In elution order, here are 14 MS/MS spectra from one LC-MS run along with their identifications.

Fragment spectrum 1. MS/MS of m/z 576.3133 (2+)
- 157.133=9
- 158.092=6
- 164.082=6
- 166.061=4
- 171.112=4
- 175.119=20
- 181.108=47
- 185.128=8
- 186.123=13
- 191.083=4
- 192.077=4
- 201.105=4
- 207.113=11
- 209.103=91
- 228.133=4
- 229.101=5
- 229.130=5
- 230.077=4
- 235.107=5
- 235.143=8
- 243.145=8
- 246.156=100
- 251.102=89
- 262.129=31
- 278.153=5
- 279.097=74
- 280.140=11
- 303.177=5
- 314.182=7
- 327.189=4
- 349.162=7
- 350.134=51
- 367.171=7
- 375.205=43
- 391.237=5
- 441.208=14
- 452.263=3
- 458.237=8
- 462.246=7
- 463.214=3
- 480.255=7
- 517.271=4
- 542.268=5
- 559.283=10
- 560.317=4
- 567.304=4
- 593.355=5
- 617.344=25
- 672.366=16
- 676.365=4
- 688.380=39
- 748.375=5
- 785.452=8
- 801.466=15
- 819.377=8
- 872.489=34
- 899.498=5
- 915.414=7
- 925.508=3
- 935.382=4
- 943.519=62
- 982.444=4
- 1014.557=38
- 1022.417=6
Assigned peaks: 175.119 -> y1+, 246.156 -> y2+, 458.237 -> y4+, 559.283 -> y5+, 672.366 -> y6+, 785.452 -> y7+, 872.489 -> y8+, 943.519 -> y9+, 1014.557 -> y10+, 209.103 -> b2+, 280.140 -> b3+, 367.171 -> b4+, 480.255 -> b5+, 158.092 -> y1-NH3+, 229.130 -> y2-NH3+, 441.208 -> y4-NH3+, 925.508 -> y9-H2O+, 262.129 -> b3-H2O+, 349.162 -> b4-H2O+, 462.246 -> b5-H2O+, 181.108 -> a2+, 452.263 -> a5+, 567.304 -> precursor-H2O++
Proposed sequence: HAASLLTPDAR, 0.99
Share of listed intensity explained: 51% | Neutral mass: 1150.612 Da | Order not shown by the fragments: P8-D9
Probable co-eluting peptide: DYALAGGKPMK, charge 2, m/z 575.80; its peaks: 278.153 -> y2+, 279.097 -> b2+, 350.134 -> b3+, 375.205 -> y3+, 617.344 -> y6+, 688.380 -> y7+, 801.466 -> y8+

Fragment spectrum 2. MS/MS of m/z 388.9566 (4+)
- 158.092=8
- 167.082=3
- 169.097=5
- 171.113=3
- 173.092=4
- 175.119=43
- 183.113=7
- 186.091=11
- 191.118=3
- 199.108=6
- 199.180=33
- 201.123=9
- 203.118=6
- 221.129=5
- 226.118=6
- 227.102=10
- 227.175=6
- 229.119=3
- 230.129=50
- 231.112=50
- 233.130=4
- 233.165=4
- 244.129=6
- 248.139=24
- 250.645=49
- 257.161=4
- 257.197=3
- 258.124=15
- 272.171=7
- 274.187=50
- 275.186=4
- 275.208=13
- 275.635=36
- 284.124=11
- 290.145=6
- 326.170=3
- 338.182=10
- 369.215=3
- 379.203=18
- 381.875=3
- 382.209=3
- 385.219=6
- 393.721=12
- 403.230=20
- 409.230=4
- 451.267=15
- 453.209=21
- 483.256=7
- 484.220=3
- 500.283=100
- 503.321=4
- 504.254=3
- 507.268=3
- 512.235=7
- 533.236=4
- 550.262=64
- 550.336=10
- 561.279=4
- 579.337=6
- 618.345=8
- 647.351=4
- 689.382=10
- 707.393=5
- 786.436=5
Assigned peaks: 275.208 -> y2+, 503.321 -> y4+, 618.345 -> y5+, 689.382 -> y6+, 786.436 -> y7+, 393.721 -> y7++, 257.197 -> y2-H2O+
Proposed sequence: MKTFSATPADIDKK, 0.90
Share of listed intensity explained: 6% | Neutral mass: 1551.797 Da | Order not shown by the fragments: M1-T7, I11-D12

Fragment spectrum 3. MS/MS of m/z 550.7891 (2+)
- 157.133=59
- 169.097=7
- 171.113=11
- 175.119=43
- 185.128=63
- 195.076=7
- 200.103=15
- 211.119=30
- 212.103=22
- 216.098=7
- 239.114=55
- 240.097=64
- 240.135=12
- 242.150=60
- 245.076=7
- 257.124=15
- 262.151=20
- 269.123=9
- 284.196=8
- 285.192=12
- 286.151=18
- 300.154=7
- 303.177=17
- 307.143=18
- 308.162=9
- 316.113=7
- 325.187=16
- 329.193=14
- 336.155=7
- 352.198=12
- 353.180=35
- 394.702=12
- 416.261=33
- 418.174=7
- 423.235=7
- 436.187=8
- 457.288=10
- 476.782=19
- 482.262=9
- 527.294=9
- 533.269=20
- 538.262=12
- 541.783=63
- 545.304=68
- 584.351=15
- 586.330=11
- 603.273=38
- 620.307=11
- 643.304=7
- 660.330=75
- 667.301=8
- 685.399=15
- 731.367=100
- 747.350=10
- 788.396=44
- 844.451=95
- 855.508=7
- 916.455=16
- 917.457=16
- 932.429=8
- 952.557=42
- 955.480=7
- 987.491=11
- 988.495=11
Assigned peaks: 175.119 -> y1+, 303.177 -> y2+, 416.261 -> y3+, 545.304 -> y4+, 660.330 -> y5+, 731.367 -> y6+, 844.451 -> y7+, 257.124 -> b2+, 286.151 -> y2-NH3+, 527.294 -> y4-H2O+, 643.304 -> y5-NH3+, 955.480 -> y8-NH3+, 239.114 -> b2-H2O+, 240.097 -> b2-NH3+, 352.198 -> b3-H2O+, 353.180 -> b3-NH3+, 423.235 -> b4-H2O+, 538.262 -> b5-H2O+, 667.301 -> b6-H2O+, 541.783 -> precursor-H2O++, 245.076 -> internal DE, 300.154 -> internal LAD, 316.113 -> internal ADE
Proposed sequence: QQLADELQR, 0.90
Share of listed intensity explained: 51% | Neutral mass: 1099.564 Da | Order not shown by the fragments: none
Probable co-eluting peptide: IAGAPAALEC(+57.02)K, charge 2, m/z 550.79; its peaks: 185.128 -> b2+, 242.150 -> b3+, 307.143 -> y2+, 436.187 -> y3+, 620.307 -> y5+, 788.396 -> y7+, 916.455 -> y9+, 987.491 -> y10+

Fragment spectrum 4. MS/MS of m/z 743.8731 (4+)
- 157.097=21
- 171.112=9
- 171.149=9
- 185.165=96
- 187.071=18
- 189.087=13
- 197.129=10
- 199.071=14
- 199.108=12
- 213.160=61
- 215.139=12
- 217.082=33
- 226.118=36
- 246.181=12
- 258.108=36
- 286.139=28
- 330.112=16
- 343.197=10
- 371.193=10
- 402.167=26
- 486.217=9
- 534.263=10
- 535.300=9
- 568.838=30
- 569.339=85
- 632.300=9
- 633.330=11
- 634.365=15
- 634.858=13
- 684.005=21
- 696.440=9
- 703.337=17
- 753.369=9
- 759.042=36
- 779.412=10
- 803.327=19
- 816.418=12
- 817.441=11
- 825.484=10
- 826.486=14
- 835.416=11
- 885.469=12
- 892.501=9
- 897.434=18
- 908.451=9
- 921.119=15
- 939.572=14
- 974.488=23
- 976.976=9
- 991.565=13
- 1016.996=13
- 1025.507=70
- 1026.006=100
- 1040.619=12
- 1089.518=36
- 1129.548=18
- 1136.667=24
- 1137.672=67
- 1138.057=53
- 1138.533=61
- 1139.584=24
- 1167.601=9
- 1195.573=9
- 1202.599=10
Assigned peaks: 535.300 -> y4+, 634.365 -> y5+, 885.469 -> y7+, 908.451 -> y15++, 976.976 -> y16++, 1025.507 -> y17++, 684.005 -> y17+++, 1138.057 -> y19++, 759.042 -> y19+++, 1195.573 -> y20++, 213.160 -> b2+, 1016.996 -> y17-NH3++, 1129.548 -> y19-NH3++, 1139.584 -> b11-H2O+, 185.165 -> a2+, 258.108 -> internal AGE, 371.193 -> internal LAGE, 1026.006 -> y17++ isotope
Proposed sequence: VLAGEIDPQPHSGRQEMLENHVNRFV, 0.90
Share of listed intensity explained: 41% | Neutral mass: 2971.463 Da | Order not shown by the fragments: V1-L2, A3-I6, P8-Q9, S12-E19, N20-H21, N23-V26

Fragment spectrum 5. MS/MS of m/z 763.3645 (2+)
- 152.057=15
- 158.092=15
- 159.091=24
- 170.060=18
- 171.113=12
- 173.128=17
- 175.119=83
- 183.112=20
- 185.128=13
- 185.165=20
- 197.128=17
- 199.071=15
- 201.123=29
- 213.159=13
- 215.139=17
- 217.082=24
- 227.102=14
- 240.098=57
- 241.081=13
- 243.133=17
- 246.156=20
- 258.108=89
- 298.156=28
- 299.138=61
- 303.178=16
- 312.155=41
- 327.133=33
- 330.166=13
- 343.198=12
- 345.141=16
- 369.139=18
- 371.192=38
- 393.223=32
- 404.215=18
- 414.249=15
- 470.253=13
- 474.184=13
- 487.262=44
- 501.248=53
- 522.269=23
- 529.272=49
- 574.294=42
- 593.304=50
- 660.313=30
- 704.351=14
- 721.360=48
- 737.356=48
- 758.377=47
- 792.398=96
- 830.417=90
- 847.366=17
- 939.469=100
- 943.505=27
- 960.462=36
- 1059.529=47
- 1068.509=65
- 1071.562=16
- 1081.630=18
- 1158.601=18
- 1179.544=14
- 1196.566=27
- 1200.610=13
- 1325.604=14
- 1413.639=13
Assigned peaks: 175.119 -> y1+, 246.156 -> y2+, 393.223 -> y3+, 522.269 -> y4+, 593.304 -> y5+, 721.360 -> y6+, 792.398 -> y7+, 939.469 -> y8+, 1068.509 -> y9+, 1196.566 -> y10+, 1325.604 -> y11+, 201.123 -> b2+, 330.166 -> b3+, 158.092 -> y1-NH3+, 1179.544 -> y10-NH3+, 183.112 -> b2-H2O+, 312.155 -> b3-H2O+, 173.128 -> a2+, 345.141 -> internal SEQ, 474.184 -> internal SEQE
Proposed sequence: LSEQEFAQAEFAR, 0.99
Share of listed intensity explained: 37% | Neutral mass: 1524.714 Da | Order not shown by the fragments: L1-S2

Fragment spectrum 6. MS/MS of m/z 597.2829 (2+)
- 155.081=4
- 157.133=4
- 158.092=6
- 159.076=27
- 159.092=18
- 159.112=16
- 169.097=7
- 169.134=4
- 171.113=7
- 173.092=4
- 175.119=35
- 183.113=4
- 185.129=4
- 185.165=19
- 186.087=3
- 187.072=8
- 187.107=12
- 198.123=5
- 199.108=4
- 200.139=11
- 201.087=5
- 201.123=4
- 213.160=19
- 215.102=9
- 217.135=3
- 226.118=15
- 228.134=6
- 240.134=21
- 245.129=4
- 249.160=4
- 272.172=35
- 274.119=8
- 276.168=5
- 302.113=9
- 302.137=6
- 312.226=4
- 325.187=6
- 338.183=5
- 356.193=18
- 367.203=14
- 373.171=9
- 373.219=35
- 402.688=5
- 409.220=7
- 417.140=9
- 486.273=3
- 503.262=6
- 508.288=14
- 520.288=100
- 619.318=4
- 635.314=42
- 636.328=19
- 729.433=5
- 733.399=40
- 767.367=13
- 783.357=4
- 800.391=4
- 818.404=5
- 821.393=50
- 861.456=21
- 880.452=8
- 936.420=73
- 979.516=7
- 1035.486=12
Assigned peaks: 175.119 -> y1+, 276.168 -> y2+, 373.219 -> y3+, 520.288 -> y4+, 635.314 -> y5+, 821.393 -> y6+, 936.420 -> y7+, 1035.486 -> y8+, 159.076 -> b2+, 373.171 -> b4+, 158.092 -> y1-NH3+, 356.193 -> y3-NH3+, 503.262 -> y4-NH3+, 402.688 -> y6-NH3++, 240.134 -> b3-H2O+, 159.112 -> internal SV-CO, 169.097 -> internal SV-H2O, 171.113 -> internal PT-CO, 187.107 -> internal SV, 199.108 -> internal PT, 215.102 -> internal VD, 217.135 -> internal FP-CO, 245.129 -> internal FP, 274.119 -> internal DW-CO, 302.113 -> internal DW, 417.140 -> internal DWD, 159.092 -> imm. W
Proposed sequence: ASVDWDFPTR, 0.99
Share of listed intensity explained: 61% | Neutral mass: 1192.551 Da | Order not shown by the fragments: A1-S2

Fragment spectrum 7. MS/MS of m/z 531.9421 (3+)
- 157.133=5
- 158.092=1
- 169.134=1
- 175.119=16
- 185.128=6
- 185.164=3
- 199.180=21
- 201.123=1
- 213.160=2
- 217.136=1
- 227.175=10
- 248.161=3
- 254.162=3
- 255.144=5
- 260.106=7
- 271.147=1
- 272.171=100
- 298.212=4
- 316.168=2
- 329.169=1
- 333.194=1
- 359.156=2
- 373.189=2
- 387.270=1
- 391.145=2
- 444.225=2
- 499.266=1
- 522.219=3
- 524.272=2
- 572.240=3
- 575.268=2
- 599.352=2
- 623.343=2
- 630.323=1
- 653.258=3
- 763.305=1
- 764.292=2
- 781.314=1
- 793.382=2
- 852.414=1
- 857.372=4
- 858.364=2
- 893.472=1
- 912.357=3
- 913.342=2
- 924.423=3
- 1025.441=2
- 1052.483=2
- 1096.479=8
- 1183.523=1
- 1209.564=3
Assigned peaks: 175.119 -> y1+, 272.171 -> y2+, 630.323 -> y5+, 793.382 -> y6+, 924.423 -> y7+, 1052.483 -> y8+, 1183.523 -> y9+, 227.175 -> b2+, 298.212 -> b3+, 158.092 -> y1-NH3+, 254.162 -> y2-H2O+, 255.144 -> y2-NH3+, 199.180 -> a2+, 157.133 -> internal LA-CO, 185.128 -> internal LA, 260.106 -> internal MQ, 316.168 -> internal ALM, 359.156 -> internal KDD, 373.189 -> internal LMQ, 391.145 -> internal MQM, 444.225 -> internal ALMQ, 522.219 -> internal YKDD
Proposed sequence: ILALMQMYKDDPR, 0.99
Share of listed intensity explained: 76% | Neutral mass: 1592.804 Da | Order not shown by the fragments: K9-D11

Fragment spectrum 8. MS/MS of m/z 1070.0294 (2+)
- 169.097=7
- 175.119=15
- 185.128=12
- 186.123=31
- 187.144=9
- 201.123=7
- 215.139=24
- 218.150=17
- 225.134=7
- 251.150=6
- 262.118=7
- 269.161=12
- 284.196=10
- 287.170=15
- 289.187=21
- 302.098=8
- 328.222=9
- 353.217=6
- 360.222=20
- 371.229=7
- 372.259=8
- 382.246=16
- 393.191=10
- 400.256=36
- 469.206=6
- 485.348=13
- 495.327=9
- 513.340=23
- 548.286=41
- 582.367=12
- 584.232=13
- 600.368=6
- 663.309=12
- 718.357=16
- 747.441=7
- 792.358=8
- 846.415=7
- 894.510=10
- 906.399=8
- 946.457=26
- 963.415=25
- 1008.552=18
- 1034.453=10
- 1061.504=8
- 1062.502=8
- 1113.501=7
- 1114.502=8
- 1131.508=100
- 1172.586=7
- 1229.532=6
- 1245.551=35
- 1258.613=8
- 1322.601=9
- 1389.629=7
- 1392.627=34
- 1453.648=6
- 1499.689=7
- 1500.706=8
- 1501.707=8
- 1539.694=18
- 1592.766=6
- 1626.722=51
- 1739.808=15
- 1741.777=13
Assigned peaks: 218.150 -> y2+, 289.187 -> y3+, 360.222 -> y4+, 548.286 -> y6+, 663.309 -> y7+, 792.358 -> y8+, 906.399 -> y9+, 963.415 -> y10+, 1034.453 -> y11+, 1131.508 -> y12+, 1245.551 -> y13+, 1392.627 -> y14+, 1539.694 -> y15+, 1626.722 -> y16+, 1739.808 -> y17+, 186.123 -> b2+, 287.170 -> b3+, 400.256 -> b4+, 513.340 -> b5+, 600.368 -> b6+, 747.441 -> b7+, 894.510 -> b8+, 1008.552 -> b9+, 201.123 -> y2-NH3+, 1113.501 -> y12-H2O+, 169.097 -> b2-NH3+, 269.161 -> b3-H2O+, 382.246 -> b4-H2O+, 495.327 -> b5-H2O+, 582.367 -> b6-H2O+, 372.259 -> a4+, 485.348 -> a5+, 187.144 -> internal TL-CO, 215.139 -> internal TL, 262.118 -> internal FN, 302.098 -> internal EDG, 328.222 -> internal TLI, 469.206 -> internal PAGNE, 584.232 -> internal PAGNED, 1114.502 -> y12-H2O+ isotope
Proposed sequence: GKTLISFFNPAGNEDGMAAAK, 0.99
Share of listed intensity explained: 77% | Neutral mass: 2138.044 Da | Order not shown by the fragments: G1-K2, G16-M17, A20-K21

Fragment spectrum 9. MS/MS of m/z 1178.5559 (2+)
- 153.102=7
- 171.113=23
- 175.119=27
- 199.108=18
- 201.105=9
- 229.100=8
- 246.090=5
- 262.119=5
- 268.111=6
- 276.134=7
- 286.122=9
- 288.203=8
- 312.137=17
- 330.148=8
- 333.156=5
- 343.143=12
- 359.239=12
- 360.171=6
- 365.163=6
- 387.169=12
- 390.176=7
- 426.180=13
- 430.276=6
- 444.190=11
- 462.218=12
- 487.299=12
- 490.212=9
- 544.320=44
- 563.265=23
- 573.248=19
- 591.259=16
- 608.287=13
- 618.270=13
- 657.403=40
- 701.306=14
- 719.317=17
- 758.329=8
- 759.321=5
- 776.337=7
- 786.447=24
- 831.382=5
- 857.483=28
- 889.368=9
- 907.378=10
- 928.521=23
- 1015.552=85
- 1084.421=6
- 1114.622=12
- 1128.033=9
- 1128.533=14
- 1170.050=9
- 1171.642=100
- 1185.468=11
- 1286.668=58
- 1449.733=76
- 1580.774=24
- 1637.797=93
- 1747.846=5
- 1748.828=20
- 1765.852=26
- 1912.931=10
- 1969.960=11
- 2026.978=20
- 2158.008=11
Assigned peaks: 175.119 -> y1+, 288.203 -> y2+, 359.239 -> y3+, 430.276 -> y4+, 487.299 -> y5+, 544.320 -> y6+, 657.403 -> y7+, 786.447 -> y8+, 857.483 -> y9+, 928.521 -> y10+, 1015.552 -> y11+, 1114.622 -> y12+, 1171.642 -> y13+, 1286.668 -> y14+, 1449.733 -> y15+, 1580.774 -> y16+, 1637.797 -> y17+, 1765.852 -> y18+, 1912.931 -> y19+, 2026.978 -> y21+, 2158.008 -> y22+, 1128.033 -> y23++, 199.108 -> b2+, 330.148 -> b3+, 387.169 -> b4+, 444.190 -> b5+, 591.259 -> b6+, 719.317 -> b7+, 776.337 -> b8+, 907.378 -> b9+, 1185.468 -> b11+, 1747.846 -> y18-H2O+, 1748.828 -> y18-NH3+, 312.137 -> b3-H2O+, 426.180 -> b5-H2O+, 573.248 -> b6-H2O+, 701.306 -> b7-H2O+, 758.329 -> b8-H2O+, 889.368 -> b9-H2O+, 171.113 -> a2+, 563.265 -> a6+, 1170.050 -> precursor-NH3++, 201.105 -> internal PM-CO, 229.100 -> internal PM, 246.090 -> internal MGG, 262.119 -> internal GGF, 276.134 -> internal FQ, 286.122 -> internal PMG, 333.156 -> internal GFQ, 343.143 -> internal PMGG, 390.176 -> internal GGFQ, 490.212 -> internal PMGGF, 618.270 -> internal PMGGFQ, 1128.533 -> y23++ isotope
Proposed sequence: TPMGGFQGMYDGVSAAELGGAAIR, 0.99
Share of listed intensity explained: 94% | Neutral mass: 2355.097 Da | Order not shown by the fragments: none

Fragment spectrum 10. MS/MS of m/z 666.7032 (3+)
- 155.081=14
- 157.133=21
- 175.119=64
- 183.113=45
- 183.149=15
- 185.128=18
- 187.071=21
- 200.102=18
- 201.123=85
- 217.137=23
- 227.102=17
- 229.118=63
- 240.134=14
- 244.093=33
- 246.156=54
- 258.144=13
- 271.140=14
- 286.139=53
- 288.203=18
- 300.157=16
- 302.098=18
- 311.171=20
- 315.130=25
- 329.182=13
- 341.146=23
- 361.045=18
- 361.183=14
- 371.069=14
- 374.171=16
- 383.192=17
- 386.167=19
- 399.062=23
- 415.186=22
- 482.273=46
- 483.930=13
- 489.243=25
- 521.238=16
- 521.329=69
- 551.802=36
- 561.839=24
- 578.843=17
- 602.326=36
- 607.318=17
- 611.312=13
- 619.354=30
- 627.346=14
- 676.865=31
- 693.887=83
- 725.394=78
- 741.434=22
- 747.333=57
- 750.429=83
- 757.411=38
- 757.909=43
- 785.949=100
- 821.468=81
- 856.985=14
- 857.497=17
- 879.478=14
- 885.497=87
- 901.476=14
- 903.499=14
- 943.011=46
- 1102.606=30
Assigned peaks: 175.119 -> y1+, 521.329 -> y10++, 578.843 -> y11++, 693.887 -> y13++, 750.429 -> y14++, 785.949 -> y15++, 821.468 -> y16++, 856.985 -> y17++, 885.497 -> y18++, 943.011 -> y19++, 229.118 -> b2+, 286.139 -> b3+, 741.434 -> y7-NH3+, 903.499 -> b19-H2O++, 201.123 -> a2+, 258.144 -> a3+, 157.133 -> internal AI-CO, 185.128 -> internal AI, 187.071 -> internal DA, 200.102 -> internal GAA, 244.093 -> internal DGA, 271.140 -> internal GAAA, 300.157 -> internal DAL, 315.130 -> internal DGAA, 329.182 -> internal ASGL
Proposed sequence: LDGAAAITEDALVASGLVRR, 0.99
Share of listed intensity explained: 52% | Neutral mass: 1997.088 Da | Order not shown by the fragments: T8-E9, A11-R19

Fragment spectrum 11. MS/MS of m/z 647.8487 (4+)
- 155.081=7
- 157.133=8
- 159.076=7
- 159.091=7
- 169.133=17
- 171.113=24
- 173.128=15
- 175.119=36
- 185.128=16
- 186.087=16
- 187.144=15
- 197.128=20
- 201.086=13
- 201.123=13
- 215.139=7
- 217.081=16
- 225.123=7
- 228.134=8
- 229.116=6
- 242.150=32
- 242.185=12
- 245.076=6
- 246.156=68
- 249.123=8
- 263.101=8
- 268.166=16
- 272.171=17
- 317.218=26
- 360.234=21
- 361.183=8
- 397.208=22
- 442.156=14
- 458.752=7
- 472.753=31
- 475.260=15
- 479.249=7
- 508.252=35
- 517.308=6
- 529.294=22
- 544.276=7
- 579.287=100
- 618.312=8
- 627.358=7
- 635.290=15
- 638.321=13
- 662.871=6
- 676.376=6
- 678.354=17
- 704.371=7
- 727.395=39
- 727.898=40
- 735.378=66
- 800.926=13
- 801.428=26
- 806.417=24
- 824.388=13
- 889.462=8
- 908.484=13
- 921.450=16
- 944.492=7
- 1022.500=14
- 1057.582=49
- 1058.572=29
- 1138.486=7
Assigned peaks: 317.218 -> y3+, 889.462 -> y8+, 944.492 -> b9+, 472.753 -> b9++, 1057.582 -> b10+, 529.294 -> b10++, 627.358 -> b12++, 662.871 -> b13++, 727.395 -> b14++, 800.926 -> b15++, 171.113 -> y2-H2O+, 727.898 -> b14++ isotope
Proposed sequence: KGPAPENLHIPVAEFVDENTIKLG, 0.90
Share of listed intensity explained: 23% | Neutral mass: 2587.366 Da | Order not shown by the fragments: K1-H9, P11-V12, D17-I21, K22-G24
Probable co-eluting peptide: LQFDMSAETDAGVAFDAR, charge 3, m/z 648.63; its peaks: 175.119 -> y1+, 242.150 -> b2+, 246.156 -> y2+, 361.183 -> y3+, 508.252 -> y4+, 579.287 -> y5+, 635.290 -> b5+, 678.354 -> y6+, 735.378 -> y7+, 806.417 -> y8+

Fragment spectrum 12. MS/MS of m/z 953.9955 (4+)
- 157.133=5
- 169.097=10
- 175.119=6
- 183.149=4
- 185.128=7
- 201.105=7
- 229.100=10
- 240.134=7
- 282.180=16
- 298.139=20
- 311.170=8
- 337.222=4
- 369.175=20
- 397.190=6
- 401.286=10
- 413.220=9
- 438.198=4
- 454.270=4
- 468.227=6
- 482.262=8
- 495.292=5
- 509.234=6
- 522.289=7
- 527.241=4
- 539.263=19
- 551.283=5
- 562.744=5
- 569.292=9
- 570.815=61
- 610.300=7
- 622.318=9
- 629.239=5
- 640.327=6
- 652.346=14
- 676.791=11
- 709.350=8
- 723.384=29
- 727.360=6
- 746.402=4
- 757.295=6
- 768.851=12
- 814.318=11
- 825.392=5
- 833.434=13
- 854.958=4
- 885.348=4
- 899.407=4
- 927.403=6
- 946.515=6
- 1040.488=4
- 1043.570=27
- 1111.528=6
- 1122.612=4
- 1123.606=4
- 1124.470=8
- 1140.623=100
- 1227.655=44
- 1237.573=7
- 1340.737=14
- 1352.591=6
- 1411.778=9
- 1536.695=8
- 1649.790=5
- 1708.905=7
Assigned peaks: 175.119 -> y1+, 401.286 -> y3+, 746.402 -> y6+, 833.434 -> y7+, 946.515 -> y8+, 1043.570 -> y9+, 522.289 -> y9++, 1140.623 -> y10+, 570.815 -> y10++, 1227.655 -> y11+, 1340.737 -> y12+, 1411.778 -> y13+, 1708.905 -> y16+, 854.958 -> y16++, 185.128 -> b2+, 282.180 -> b3+, 413.220 -> b4+, 652.346 -> b7+, 723.384 -> b8+, 1536.695 -> b16+, 1649.790 -> b17+, 1122.612 -> y10-H2O+, 1123.606 -> y10-NH3+, 157.133 -> a2+, 169.097 -> internal PA, 201.105 -> internal PM-CO, 229.100 -> internal PM, 240.134 -> internal PAA, 298.139 -> internal APE, 311.170 -> internal PAAA, 369.175 -> internal AAPE, 397.190 -> internal PMPA, 468.227 -> internal PMPAA, 482.262 -> internal PAEAL, 539.263 -> internal PMPAAA, 569.292 -> internal PAEALS, 629.239 -> internal PESAED
Proposed sequence: ALPMPAAAPESAEDQGLLALGTPAEALSPPLSTEDLIR, 0.90
Share of listed intensity explained: 77% | Neutral mass: 3811.953 Da | Order not shown by the fragments: A1-L2, P5-A7, P9-G16, L18-T22, P23-E25, T33-D35

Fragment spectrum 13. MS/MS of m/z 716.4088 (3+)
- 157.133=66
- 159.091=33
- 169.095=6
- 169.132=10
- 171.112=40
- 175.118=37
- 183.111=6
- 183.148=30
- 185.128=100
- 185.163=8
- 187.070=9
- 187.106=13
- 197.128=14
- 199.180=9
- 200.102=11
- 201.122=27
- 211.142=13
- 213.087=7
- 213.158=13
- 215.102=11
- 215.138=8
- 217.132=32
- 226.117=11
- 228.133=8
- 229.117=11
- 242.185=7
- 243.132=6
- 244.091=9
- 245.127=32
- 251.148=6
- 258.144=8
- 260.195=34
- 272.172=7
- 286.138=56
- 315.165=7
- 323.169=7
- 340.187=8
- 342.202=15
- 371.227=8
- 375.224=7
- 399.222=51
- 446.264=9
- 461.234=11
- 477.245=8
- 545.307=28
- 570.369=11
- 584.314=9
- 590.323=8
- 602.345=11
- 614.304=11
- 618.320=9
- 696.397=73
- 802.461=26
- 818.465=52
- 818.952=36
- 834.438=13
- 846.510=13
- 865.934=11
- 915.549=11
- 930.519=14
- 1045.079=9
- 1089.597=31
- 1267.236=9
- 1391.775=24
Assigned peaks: 260.195 -> y2+, 375.224 -> y3+, 446.264 -> y4+, 802.461 -> y8+, 915.549 -> y9+, 1391.775 -> y13+, 696.397 -> y13++, 818.465 -> y15++, 185.128 -> b2+, 399.222 -> b4+, 242.185 -> y2-H2O+, 157.133 -> a2+, 371.227 -> a4+, 258.144 -> internal LGS, 286.138 -> internal AVD, 340.187 -> internal PIE, 477.245 -> internal PIEH
Proposed sequence: LAVDIPFPIEHLGSLVADLK, 0.90
Share of listed intensity explained: 44% | Neutral mass: 2146.205 Da | Order not shown by the fragments: L1-A2, V3-D4, P6-F7, P8-H11, G13-V16, L19-K20

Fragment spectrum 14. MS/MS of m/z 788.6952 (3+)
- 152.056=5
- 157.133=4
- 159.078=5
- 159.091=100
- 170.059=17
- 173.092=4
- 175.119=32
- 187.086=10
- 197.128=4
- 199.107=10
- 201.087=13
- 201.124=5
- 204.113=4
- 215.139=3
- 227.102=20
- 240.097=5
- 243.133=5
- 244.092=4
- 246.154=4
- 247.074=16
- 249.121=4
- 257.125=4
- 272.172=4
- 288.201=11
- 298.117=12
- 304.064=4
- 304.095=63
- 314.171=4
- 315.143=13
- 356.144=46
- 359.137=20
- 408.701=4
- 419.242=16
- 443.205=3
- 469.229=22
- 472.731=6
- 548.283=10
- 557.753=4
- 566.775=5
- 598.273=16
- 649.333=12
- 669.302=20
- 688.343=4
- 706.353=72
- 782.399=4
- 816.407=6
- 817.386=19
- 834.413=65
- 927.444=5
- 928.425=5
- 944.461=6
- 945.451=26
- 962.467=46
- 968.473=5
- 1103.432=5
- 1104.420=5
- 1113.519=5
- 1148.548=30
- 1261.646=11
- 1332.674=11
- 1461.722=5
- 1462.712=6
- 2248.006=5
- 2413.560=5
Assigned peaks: 175.119 -> y1+, 288.201 -> y2+, 419.242 -> y3+, 548.283 -> y4+, 649.333 -> y5+, 706.353 -> y6+, 834.413 -> y7+, 962.467 -> y8+, 1148.548 -> y9+, 1261.646 -> y10+, 1332.674 -> y11+, 1461.722 -> y12+, 247.074 -> b2+, 304.095 -> b3+, 1103.432 -> b10+, 688.343 -> y6-H2O+, 816.407 -> y7-H2O+, 817.386 -> y7-NH3+, 408.701 -> y7-H2O++, 944.461 -> y8-H2O+, 945.451 -> y8-NH3+, 472.731 -> y8-H2O++, 159.078 -> internal GT, 173.092 -> internal EA-CO, 199.107 -> internal PE-CO, 201.087 -> internal EA, 215.139 -> internal EI-CO, 227.102 -> internal PE, 243.133 -> internal EI, 257.125 -> internal QQ, 314.171 -> internal IEA, 315.143 -> internal WQ, 356.144 -> internal PEE, 443.205 -> internal WQQ, 469.229 -> internal PEEI, 598.273 -> internal PEEIE, 159.091 -> imm. W
Proposed sequence: MDGMPEEIEALWQQGTEMLR, 0.99
Share of listed intensity explained: 81% | Neutral mass: 2363.064 Da | Order not shown by the fragments: M1-D2, M4-I8

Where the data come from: Species in the dataset: Alteromonas macleodii and Ruegeria pomeroyi DSS-3. The sample: strain: DSS-3; material: cells; medium: glucose + acetate. The digesting enzyme was trypsin. MS used: Orbitrap Fusion.